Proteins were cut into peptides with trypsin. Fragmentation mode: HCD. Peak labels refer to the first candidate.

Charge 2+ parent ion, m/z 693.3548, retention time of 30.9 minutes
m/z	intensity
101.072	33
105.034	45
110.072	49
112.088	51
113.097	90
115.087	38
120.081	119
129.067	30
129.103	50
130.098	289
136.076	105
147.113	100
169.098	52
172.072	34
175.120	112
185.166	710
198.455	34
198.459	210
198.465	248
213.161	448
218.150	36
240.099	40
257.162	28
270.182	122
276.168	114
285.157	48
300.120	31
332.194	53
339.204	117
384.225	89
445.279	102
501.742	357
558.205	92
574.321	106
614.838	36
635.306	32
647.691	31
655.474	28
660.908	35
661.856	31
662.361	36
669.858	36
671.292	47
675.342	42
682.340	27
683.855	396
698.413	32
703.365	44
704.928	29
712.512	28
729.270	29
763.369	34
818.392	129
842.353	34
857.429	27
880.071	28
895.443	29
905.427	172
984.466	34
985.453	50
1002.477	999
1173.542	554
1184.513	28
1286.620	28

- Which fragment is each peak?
  y1 (147.113), y2 (218.150), y3 (332.194), y4 (445.279), y5 (574.321), y6 (703.365), y7 (818.392), y8 (905.427), y9 (1002.477), y9++ (501.742), y11 (1173.542), y12 (1286.620), b2 (213.161), b3 (270.182), b4 (384.225), y1-H2O (129.103), y9-H2O (984.466), y9-NH3 (985.453), y12-NH3++ (635.306), a2 (185.166), int GN (172.072), int LGN (285.157), int PSN[Deamidated] (300.120), int PSN[Deamidated]EE (558.205), int PSN[Deamidated]EEL (671.292)

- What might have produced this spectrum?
  VLGNPSN[Deamidated]EELNAK, firm